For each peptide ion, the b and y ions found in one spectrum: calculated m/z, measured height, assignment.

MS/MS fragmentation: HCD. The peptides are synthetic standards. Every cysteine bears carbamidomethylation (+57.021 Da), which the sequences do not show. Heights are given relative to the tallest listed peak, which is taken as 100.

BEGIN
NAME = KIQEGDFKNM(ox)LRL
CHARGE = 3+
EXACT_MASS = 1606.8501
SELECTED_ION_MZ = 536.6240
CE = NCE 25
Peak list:
- 469.268 [100] y7^2
- 671.336 [46] b6
- 683.843 [33] y11^2
- 740.385 [30] y12^2
- 662.365 [20] y5
- 619.814 [9] y10^2
- 555.292 [8] y9^2
- 395.734 [7] y6^2
- 818.404 [5] b7
- 331.686 [4] y5^2
- 548.323 [4] y4
- 242.186 [3] b2
- 132.102 [3] y1
- 946.499 [3] b8
- 401.287 [2] y3
- 370.245 [2] b3
- 526.781 [1] y8^2
- 556.309 [1] b5
END

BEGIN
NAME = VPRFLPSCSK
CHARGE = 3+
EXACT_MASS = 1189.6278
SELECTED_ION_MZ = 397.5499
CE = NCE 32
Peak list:
- 546.287 [100] y9^2
- 578.260 [95] y5
- 234.145 [73] y2
- 481.208 [71] y4
- 500.298 [50] b4
- 353.230 [44] b3
- 394.175 [40] y3
- 147.113 [39] y1
- 289.634 [39] y5^2
- 613.382 [25] b5
- 497.761 [6] y8^2
- 250.653 [6] b4^2
- 197.128 [4] b2
- 838.413 [2] y7
- 399.237 [2] b7^2
- 691.344 [1] y6
- 177.118 [1] b3^2
- 307.195 [1] b5^2
END

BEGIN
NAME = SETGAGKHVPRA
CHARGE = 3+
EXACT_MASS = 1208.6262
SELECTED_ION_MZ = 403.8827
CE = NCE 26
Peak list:
- 497.283 [100] y10^2
- 217.082 [22] b2
- 446.759 [22] y9^2
- 343.209 [18] y3
- 579.336 [18] y5
- 442.277 [10] y4
- 561.804 [7] y11^2
- 418.248 [7] y8^2
- 290.172 [6] y5^2
- 382.730 [4] y7^2
- 764.453 [3] y7
- 318.130 [1] b3
- 707.431 [1] y6
- 354.219 [1] y6^2
- 221.642 [1] y4^2
END